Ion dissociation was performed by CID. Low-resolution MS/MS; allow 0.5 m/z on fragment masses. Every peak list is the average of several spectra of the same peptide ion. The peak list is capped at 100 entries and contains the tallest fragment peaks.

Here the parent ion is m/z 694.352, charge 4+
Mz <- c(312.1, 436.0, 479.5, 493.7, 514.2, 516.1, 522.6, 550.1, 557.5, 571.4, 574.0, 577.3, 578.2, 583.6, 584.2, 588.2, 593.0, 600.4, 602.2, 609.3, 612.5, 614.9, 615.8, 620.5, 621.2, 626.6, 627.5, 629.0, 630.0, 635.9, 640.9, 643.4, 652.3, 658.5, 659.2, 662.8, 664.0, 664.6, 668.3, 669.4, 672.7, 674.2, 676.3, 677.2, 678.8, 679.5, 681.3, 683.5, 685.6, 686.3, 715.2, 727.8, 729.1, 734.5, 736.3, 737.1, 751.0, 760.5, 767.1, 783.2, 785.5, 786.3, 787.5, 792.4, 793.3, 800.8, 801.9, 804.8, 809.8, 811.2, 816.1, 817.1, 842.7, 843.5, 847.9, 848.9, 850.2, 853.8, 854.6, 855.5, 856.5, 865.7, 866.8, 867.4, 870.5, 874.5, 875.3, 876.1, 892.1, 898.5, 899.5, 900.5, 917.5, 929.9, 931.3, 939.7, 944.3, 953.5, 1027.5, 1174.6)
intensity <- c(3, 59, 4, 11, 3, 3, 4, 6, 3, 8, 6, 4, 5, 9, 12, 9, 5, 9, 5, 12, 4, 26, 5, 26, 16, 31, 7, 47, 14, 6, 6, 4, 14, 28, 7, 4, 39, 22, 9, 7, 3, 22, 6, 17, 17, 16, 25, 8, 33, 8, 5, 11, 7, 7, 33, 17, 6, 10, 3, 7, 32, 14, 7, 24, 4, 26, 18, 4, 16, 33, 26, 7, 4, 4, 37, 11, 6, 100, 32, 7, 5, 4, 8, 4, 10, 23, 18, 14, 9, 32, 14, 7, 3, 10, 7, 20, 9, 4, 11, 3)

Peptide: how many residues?
The peptide is 24 residues long.

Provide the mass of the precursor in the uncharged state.
The expression (m/z − 1.00728) × 4 evaluates to 2773.379 Da.

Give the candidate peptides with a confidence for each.
TDLDKLVIEM(+15.99)ETNGTIDPEEAIRR (prob. 0.99)

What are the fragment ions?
[(436.0, "y_7^2"), (583.6, "y_15^3"), (600.4, "y_10^2"), (626.6, "y_16^3"), (629.0, "y_11^2"), (652.3, "b_11^2"), (664.0, "y_17^3"), (668.3, "b_6-H2O"), (685.6, "y_12^2"), (686.3, "b_6"), (736.3, "y_13^2"), (785.5, "b_7"), (800.8, "y_14^2"), (853.8, "y_22^3"), (870.5, "y_7"), (874.5, "y_15^2"), (892.1, "y_23^3"), (898.5, "b_8"), (899.5, "b_8 M+1"), (1027.5, "b_9"), (1174.6, "b_10")]

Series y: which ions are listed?
y7, y10, y11, y12, y13, y14, y15, y16, y17, y22 and y23.

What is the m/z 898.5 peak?
That peak, m/z 898.5, is b_8: the first 8 residues (TDLDKLVI), charge 1+.